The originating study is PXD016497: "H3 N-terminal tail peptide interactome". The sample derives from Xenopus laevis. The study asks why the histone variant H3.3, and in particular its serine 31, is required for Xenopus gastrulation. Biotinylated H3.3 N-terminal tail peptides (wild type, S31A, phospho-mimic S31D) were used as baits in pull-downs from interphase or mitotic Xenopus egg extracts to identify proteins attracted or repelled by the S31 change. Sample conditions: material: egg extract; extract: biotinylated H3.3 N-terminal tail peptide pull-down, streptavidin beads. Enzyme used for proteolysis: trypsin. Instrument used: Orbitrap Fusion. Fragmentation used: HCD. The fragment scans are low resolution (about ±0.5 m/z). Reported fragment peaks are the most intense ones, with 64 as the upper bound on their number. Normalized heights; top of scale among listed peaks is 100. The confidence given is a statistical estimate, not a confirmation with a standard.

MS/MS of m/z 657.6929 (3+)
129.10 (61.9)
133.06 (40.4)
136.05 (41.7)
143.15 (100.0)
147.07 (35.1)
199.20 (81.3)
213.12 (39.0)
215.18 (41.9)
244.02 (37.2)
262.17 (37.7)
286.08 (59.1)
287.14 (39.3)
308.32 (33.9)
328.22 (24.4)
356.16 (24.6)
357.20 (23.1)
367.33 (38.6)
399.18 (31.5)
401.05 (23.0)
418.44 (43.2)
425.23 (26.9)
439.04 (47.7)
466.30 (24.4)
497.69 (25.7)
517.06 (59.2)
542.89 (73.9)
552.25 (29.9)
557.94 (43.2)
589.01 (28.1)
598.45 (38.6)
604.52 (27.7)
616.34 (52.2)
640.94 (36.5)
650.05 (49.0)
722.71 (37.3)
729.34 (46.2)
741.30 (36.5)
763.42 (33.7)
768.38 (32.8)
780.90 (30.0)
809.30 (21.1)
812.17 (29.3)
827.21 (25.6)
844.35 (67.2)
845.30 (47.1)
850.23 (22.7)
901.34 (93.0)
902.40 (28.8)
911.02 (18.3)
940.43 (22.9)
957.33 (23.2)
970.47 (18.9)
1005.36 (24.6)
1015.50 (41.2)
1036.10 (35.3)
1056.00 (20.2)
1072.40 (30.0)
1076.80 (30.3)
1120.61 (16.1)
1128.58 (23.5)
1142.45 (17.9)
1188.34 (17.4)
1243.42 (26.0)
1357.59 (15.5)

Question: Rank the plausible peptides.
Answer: AVDLSKDDLLGDLLQDLK 98%

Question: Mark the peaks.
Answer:
  129.10 y_1-H2O
  143.15 a_2
  147.07 y_1
  286.08 b_3
  399.18 b_4
  616.34 y_5
  729.34 b_7 or y_6
  844.35 b_8 or y_7
  901.34 y_8 or y_16++
  940.43 b_9-NH3
  957.33 b_9
  1357.59 y_12